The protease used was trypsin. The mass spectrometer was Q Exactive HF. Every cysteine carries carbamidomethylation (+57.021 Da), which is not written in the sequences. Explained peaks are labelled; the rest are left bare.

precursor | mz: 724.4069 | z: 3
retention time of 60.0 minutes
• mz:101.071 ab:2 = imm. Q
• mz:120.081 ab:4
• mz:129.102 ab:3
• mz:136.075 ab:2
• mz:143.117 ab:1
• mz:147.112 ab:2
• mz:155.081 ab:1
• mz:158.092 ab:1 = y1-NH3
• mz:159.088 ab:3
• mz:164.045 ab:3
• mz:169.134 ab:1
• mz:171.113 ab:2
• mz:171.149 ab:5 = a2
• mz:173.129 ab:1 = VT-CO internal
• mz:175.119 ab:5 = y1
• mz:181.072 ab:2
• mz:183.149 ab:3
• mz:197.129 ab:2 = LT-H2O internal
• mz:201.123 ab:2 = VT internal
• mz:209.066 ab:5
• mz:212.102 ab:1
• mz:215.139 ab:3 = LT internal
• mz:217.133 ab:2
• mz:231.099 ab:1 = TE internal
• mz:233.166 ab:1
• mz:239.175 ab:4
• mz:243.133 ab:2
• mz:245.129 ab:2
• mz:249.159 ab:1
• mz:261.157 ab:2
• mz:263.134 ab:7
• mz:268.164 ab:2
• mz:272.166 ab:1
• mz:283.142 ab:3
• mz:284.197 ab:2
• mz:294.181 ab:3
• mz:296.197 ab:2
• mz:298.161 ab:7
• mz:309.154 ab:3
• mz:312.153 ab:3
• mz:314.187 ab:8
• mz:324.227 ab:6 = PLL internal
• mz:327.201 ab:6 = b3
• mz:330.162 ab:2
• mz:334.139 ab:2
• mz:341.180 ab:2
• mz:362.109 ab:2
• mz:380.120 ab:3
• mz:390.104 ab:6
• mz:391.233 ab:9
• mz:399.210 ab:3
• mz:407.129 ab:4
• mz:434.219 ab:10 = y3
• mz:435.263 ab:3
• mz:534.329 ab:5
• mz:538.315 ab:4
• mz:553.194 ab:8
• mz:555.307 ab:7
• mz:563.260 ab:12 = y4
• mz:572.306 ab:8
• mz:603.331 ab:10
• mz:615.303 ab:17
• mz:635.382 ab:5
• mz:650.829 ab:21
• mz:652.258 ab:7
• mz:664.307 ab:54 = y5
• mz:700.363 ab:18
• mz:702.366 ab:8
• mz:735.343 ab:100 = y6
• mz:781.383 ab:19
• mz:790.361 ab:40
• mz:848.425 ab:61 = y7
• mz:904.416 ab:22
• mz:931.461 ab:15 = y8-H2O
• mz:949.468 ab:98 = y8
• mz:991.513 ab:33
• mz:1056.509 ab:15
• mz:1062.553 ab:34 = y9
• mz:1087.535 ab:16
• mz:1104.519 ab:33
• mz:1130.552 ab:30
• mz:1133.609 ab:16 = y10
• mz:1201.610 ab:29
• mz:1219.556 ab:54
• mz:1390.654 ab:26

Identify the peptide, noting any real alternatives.
VVQPLLVTTSALTLATECVR
Confidence in the match: 99%
Close rivals: -

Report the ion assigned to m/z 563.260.
That peak, m/z 563.260, is y4: the last 4 residues (ECVR), charge 1+.

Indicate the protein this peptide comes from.
T-complex protein 1 subunit delta (PPAR00522_LOCUS16894, A0A7S0VJK2, Polytomella parva), residues 496 to 515 (not unique: other genes encoding it, 1).